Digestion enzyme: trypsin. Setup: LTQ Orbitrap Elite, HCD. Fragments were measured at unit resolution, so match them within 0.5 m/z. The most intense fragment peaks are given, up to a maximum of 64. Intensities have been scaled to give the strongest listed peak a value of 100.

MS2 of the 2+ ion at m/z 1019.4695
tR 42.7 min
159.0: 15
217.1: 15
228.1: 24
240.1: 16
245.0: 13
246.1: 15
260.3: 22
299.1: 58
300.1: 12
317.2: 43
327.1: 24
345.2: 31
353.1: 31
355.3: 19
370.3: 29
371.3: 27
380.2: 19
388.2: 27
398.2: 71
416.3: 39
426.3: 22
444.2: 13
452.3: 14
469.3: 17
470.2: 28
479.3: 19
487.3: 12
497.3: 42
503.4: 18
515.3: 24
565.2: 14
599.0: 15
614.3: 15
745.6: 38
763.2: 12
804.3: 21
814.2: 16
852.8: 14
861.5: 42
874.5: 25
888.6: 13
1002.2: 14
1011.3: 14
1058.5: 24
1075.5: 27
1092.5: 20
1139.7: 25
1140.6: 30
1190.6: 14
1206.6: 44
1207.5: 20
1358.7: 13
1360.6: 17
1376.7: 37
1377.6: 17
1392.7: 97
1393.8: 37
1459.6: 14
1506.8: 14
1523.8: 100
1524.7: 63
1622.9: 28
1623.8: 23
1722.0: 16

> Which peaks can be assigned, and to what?
260.3 y(2); 503.4 y(4); 745.6 y(6); 874.5 y(7); 1092.5 y(8); 1206.6 y(9); 1392.7 y(10); 1523.8 y(11); 1622.9 y(12); 1722.0 y(13); 861.5 y(13)(2+); 317.2 b(4); 416.3 b(5); 515.3 b(6); 370.3 y(3)-H2O; 614.3 y(5)-NH3; 1075.5 y(8)-NH3; 1506.8 y(11)-NH3; 398.2 b(5)-H2O; 497.3 b(6)-H2O; 487.3 a(6); 388.2 y(3) or a(5); 1207.5 y(9)+i; 1393.8 y(10)+i; 1524.7 y(11)+i; 1623.8 y(12)+i

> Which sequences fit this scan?
* ASGTVVMWNW[Dioxidation]ENQDQLK [90%]

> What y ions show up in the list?
y2, y4, y6, y7, y8, y9, y10, y11, y12 and y13.

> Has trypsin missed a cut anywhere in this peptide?
It has none.